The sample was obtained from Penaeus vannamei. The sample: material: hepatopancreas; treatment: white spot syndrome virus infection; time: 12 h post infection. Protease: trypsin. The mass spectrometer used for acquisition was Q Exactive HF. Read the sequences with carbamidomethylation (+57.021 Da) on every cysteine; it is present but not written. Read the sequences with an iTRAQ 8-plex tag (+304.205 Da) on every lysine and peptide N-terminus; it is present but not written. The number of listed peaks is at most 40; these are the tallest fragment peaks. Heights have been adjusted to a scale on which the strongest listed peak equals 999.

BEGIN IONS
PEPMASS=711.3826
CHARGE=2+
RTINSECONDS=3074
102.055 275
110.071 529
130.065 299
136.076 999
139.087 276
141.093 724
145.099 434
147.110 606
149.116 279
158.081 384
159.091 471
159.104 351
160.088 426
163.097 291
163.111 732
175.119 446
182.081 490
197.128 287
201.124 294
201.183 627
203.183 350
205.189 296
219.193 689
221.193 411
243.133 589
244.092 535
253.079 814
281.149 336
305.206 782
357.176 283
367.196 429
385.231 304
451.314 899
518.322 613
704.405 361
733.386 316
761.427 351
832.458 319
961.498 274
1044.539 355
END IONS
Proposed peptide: AAAWGAETVEL (confident, 99%)
Modifications: only the fixed ones; Mass error: +0.1 ppm; Matched intensity: 19%; Order taken from the database: A1-A3, T8-L11
Explained peaks: 102.055 (imm. E) | 159.091 (imm. W) | 243.133 (y2-H2O) | 518.322 (b3) | 704.405 (b4) | 761.427 (b5) | 832.458 (b6) | 961.498 (b7) | 1044.539 (b8-H2O)